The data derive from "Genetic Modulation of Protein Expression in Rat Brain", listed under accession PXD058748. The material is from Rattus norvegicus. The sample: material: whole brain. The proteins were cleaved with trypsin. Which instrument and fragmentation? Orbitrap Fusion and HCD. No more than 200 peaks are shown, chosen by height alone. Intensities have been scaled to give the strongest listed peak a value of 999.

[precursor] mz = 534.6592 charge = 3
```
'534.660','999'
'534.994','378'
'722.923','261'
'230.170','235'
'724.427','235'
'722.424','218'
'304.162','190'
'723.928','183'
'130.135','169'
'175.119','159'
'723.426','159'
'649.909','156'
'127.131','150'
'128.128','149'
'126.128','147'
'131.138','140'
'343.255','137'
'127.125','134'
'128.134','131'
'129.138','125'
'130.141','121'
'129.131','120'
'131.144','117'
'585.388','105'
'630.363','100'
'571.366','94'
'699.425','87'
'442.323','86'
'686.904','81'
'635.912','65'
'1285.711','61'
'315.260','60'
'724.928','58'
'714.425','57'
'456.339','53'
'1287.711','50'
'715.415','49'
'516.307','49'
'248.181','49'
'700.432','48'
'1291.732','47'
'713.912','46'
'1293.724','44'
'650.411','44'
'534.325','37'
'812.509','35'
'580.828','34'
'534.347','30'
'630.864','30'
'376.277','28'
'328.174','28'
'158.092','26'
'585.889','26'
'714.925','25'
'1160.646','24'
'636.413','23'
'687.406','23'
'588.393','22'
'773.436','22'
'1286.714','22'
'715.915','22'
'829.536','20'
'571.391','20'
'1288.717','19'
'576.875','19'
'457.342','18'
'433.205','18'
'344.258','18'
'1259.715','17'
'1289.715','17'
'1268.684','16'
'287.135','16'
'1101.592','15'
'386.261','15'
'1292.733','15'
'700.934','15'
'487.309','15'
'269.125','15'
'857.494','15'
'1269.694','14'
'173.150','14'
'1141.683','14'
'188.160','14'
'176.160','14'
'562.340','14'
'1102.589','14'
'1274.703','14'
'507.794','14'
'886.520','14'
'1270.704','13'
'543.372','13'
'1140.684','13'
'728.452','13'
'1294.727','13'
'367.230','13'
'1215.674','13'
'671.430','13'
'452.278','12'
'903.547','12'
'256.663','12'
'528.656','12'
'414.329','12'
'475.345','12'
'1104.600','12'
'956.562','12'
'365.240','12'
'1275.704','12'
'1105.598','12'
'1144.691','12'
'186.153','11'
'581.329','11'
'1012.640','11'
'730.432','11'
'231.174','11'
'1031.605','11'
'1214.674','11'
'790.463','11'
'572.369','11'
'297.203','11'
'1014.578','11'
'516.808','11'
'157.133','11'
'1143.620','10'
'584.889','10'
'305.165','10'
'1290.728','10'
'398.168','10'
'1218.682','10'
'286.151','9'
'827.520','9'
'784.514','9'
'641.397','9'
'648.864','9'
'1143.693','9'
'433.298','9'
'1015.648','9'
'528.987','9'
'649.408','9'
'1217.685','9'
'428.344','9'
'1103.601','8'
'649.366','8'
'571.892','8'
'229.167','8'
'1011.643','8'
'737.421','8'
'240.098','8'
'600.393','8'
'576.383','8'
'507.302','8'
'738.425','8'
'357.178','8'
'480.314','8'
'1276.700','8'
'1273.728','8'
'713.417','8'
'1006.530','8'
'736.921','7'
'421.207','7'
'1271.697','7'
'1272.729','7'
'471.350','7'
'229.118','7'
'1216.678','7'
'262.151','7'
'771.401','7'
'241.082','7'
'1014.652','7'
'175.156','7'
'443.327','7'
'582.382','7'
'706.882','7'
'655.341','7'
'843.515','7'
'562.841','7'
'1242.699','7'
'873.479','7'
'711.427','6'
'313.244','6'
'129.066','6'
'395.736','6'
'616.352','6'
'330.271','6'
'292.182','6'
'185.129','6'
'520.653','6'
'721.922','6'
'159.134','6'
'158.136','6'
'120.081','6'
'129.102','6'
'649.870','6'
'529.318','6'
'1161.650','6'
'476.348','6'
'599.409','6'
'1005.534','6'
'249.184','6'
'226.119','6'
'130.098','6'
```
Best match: [TMT6plex]-LVEQLK[TMT6plex]EER (99%)
Modified residues: a TMT 6/10/11-plex tag on the N-terminus and a TMT 6/10/11-plex tag on K6
Molecular formula: C65[13C]8H126N16[15N]2O21
Theoretical neutral mass: 1600.9554 Da
Mass error: +0.2 ppm
Cleavages seen: 8 of 8
Neutral mass: 1600.956 Da
Fragment matches:
y1 175.119
y2 304.162
y3 433.205
y4 790.463
y4++ 395.736
y5 903.547
y5++ 452.278
y6 1031.605
y6++ 516.307
y7 1160.646
y7++ 580.828
y8 1259.715
y8++ 630.363
b1 343.255
b2 442.323
b3 571.366
b4 699.425
b5 812.509
b6++ 585.388
b7++ 649.909
b8++ 714.425
y1-NH3 158.092
y2-H2O 286.151
y2-NH3 287.135
y4-NH3 773.436
y5-NH3 886.520
y6-NH3 1014.578
y6-H2O++ 507.302
y6-NH3++ 507.794
y7-NH3 1143.620
y8-NH3 1242.699
b6-H2O++ 576.383
b6-NH3++ 576.875
b7-NH3++ 641.397
a1 315.260
a2 414.329
a3 543.372
a4 671.430
a5 784.514
precursor-H2O+++ 528.656
precursor+++ 534.660
VE internal 229.118
VEQ internal 357.178
LK[TMT6plex] internal 471.350
K[TMT6plex]E internal 487.309
LK[TMT6plex]E-H2O internal 582.382
QLK[TMT6plex] internal 599.409
LK[TMT6plex]E internal 600.393
K[TMT6plex]EE internal 616.352
EQLK[TMT6plex] internal 728.452
cleaved tag 230.170
reporter ion 126.128
reporter ion 127.125
reporter ion 127.131
reporter ion 128.128
reporter ion 128.134
reporter ion 129.131
reporter ion 129.138
reporter ion 130.135
reporter ion 130.141
reporter ion 131.138
reporter ion 131.144
cleaved tag 13C 231.174
y2 13C 305.165
b1 13C 344.258
b2 13C 443.327
y6++ 13C 516.808
precursor-H2O+++ 13C 528.987
precursor-H2O+++ 13C2 529.318
precursor+++ 13C 534.994
b3 13C 572.369
y7++ 13C 581.329
b6++ 13C 585.889
y8++ 13C 630.864
b7++ 13C 650.411
b4 13C 700.432
b8++ 13C 714.925
y7 13C 1161.650